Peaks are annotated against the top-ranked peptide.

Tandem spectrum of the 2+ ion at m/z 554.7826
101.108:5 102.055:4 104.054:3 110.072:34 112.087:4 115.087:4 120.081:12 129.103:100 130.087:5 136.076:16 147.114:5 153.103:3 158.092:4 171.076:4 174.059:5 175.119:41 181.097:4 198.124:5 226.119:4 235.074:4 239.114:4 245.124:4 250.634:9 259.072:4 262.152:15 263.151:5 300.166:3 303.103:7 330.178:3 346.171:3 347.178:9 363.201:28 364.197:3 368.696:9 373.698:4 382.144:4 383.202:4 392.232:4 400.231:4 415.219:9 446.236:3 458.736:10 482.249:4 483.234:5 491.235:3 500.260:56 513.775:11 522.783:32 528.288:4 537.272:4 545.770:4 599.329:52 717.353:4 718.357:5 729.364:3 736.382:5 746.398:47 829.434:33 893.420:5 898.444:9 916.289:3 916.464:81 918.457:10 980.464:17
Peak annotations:
175.119 y1 +R
262.152 y2 +S
363.201 y3 +T
500.260 y4 +H
250.634 y4^2+
599.329 y5 +V
300.166 y5^2+
746.398 y6 +F
373.698 y6^2+
893.420 y7 +M[Oxidation]
980.464 y8 +S
158.092 y1-NH3
245.124 y2-NH3
346.171 y3-NH3
482.249 y4-H2O
483.234 y4-NH3
729.364 y6-NH3
829.434 y7-CH4SO
916.464 y8-CH4SO
198.124 b2-H2O
101.108 a1
522.783 precursor-CH4SO^2+
545.770 precursor-H2O^2+
235.074 internal-SM[Oxidation]
239.114 internal-HT
382.144 internal-SM[Oxidation]F
104.054 immonium M
110.072 immonium H
112.087 immonium R-NH3
120.081 immonium F
Peptide call: KSM[Oxidation]FVHTSR 0.99
Mods: oxidation on M3
Calculated mass: 1107.5495 Da
Error: +1.0 ppm
Matched intensity: 65%
Bonds covered: 8 of 8
From protein: Large ribosomal subunit protein uL3 (rpl-3, P59671)
Order taken from the database: none

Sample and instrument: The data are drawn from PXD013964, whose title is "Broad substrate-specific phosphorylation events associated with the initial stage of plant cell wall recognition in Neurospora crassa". Sample from Neurospora crassa. The sample: strain: FGSC 2489; genotype: wild type; medium: Vogel's salts, pre-grown on 2% sucrose; treatment: D-xylose; dose: 2 mM; time: 2 minute. Proteins were proteolysed with trypsin. The instrument was Q Exactive.